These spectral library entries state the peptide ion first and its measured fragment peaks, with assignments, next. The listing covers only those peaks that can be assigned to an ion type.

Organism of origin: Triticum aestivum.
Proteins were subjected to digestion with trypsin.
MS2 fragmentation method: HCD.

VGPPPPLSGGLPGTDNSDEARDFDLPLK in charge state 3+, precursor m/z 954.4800
129.10	18	a2
130.09	13	y1-NH3
147.11	29	y1
157.10	5	b2
252.13	14	int. GPP
254.15	22	b3
260.20	5	y2
308.20	5	int. PPL
323.21	6	a4
351.20	23	b4
357.25	54	y3
405.25	6	int. PPPL
448.26	6	b5
470.34	50	y4
525.31	7	int. PLSGGL
602.32	5	y10++
732.43	7	y6
760.38	8	y13++
870.10	33	y25+++
902.46	30	y26+++
945.45	27	y17++
1059.02	10	y20++
1102.54	11	y21++
1203.64	9	y10
1207.60	23	y23++
1208.10	38	y23++ M+1
1247.12	8	y24-H2O++
1256.13	57	y24++
1256.63	100	y24++ M+1
1304.66	29	y25++
1305.15	58	y25++ M+1
1519.74	8	y13
1889.90	17	y17
P(correct): 99%

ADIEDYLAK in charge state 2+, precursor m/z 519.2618
129.10	15	y1-H2O
130.09	8	y1-NH3
136.08	100	immonium Y
147.11	12	y1
159.08	5	a2
187.07	6	b2
201.12	7	y2-NH3
218.15	7	y2
331.24	3	y3
408.14	4	int. EDY
494.30	4	y4
609.33	7	y5
738.37	10	y6
851.45	4	y7
P(correct): 99%

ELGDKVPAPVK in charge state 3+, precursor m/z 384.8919
129.10	100	y1-H2O
130.09	18	y1-NH3
147.11	35	y1
172.12	7	y3++
215.14	24	a2
225.12	13	b2-H2O
246.18	11	y2
256.17	15	y5++
266.15	6	int. PAP
268.17	3	int. VPA
301.15	4	int. GDK
325.23	3	y3-H2O
343.23	61	y3
365.22	5	int. VPAP
397.17	2	b4-H2O
400.22	10	int. GDKV
414.27	17	y4
455.77	2	y9++
511.32	35	y5
525.27	4	b5-H2O
610.39	4	y6
624.34	29	b6-H2O
P(correct): 99%

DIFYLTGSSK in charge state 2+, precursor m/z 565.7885
120.08	51	immonium F
129.10	10	y1-H2O
130.09	5	y1-NH3
136.08	21	immonium Y
147.11	8	y1
159.08	2	int. TG
197.13	2	int. LT-H2O
201.12	100	a2
215.14	3	int. LT
216.14	2	y2-H2O
229.12	24	b2
234.15	7	y2
249.16	4	int. YL-CO
277.16	2	int. YL
283.14	17	int. FY-CO
303.17	1	y3-H2O
311.14	8	int. FY
321.18	6	y3
360.19	3	y4-H2O
376.19	5	b3
378.20	14	y4
424.23	2	int. IFY
461.24	4	y5-H2O
479.25	25	y5
574.32	3	y6-H2O
592.33	28	y6
737.38	3	y7-H2O
755.40	22	y7
884.45	2	y8-H2O
902.47	24	y8
P(correct): 99%

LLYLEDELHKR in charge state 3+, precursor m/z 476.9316
110.07	20	immonium H
112.09	2	immonium R-NH3
136.08	100	immonium Y
175.12	25	y1
199.18	51	a2
215.14	8	int. LE-CO
217.08	4	int. ED-CO
227.18	13	b2
243.13	7	int. LE
245.08	5	int. ED
249.16	58	int. LY-CO
251.15	3	int. LH
266.16	4	int. HK
277.15	18	int. LY
303.21	12	y2
341.71	3	y5++
358.16	3	int. LED
399.22	7	y6++
440.28	15	y3
454.74	12	y7-H2O++
463.74	12	y7++
520.28	20	y8++
553.36	10	y4
601.81	13	y9++
632.36	2	b5
682.40	18	y5
779.42	3	y6-H2O
797.43	29	y6
908.46	7	y7-H2O
909.45	5	y7-NH3
926.47	50	y7
1039.56	18	y8
P(correct): 99%

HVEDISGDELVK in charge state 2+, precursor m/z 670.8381
110.07	100	immonium H
129.10	55	y1-H2O
130.09	33	y1-NH3
147.11	54	y1
185.17	12	int. LV-CO
201.12	7	int. IS
209.14	78	a2
213.16	6	int. LV
237.14	54	b2
246.18	17	y2
338.18	22	a3
348.17	15	b3-H2O
359.26	7	y3
365.19	9	y7-H2O++
481.20	11	b4
488.31	10	y4
594.29	11	b5
661.84	6	prec-H2O++
681.32	6	b6
747.40	11	y7
853.37	18	b8
860.48	9	y8
975.49	23	y9
982.40	33	b9
1104.55	39	y10
1203.61	14	y11
P(correct): 99%